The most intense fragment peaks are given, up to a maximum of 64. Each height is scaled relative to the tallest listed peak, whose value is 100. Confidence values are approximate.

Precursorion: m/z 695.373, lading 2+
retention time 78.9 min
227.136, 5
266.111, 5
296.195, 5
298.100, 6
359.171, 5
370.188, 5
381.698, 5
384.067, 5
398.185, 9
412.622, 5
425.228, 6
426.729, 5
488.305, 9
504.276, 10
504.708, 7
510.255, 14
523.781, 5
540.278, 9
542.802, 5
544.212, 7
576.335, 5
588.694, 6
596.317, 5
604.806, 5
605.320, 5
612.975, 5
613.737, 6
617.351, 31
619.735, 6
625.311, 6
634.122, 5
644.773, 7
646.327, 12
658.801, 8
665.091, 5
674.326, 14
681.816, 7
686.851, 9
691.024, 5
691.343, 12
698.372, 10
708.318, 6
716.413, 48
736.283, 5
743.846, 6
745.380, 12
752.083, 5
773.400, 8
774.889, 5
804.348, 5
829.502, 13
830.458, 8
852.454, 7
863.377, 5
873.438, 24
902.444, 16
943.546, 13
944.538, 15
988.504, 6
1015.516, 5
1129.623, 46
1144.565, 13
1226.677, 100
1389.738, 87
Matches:
1. YPWNIVEIEVK (99%)
PTMs: none
Formula: C67H100N14O18
Calculated monoisotopic mass: 1388.7340 Da
Share of listed intensity explained: 56%
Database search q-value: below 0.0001
Fragment ions: 1226.677: y(10), 1389.738: prec, 716.413: y(6), 1129.623: y(9), 617.351: y(5), 902.444: b(7), 674.326: b(5), 1144.565: b(9), 943.546: y(8), 829.502: y(7), 686.851: prec-NH3^2, 488.305: y(4), 773.400: b(6), 544.212: b(4)-NH3, 605.320: y(10)-NH3^2, 1015.516: b(8)

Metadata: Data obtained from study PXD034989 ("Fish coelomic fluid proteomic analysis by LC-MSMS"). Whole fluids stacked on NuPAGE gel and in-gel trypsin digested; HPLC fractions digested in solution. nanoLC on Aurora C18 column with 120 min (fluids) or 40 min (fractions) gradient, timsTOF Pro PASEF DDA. Cleaved with trypsin. Run on timsTOF Pro.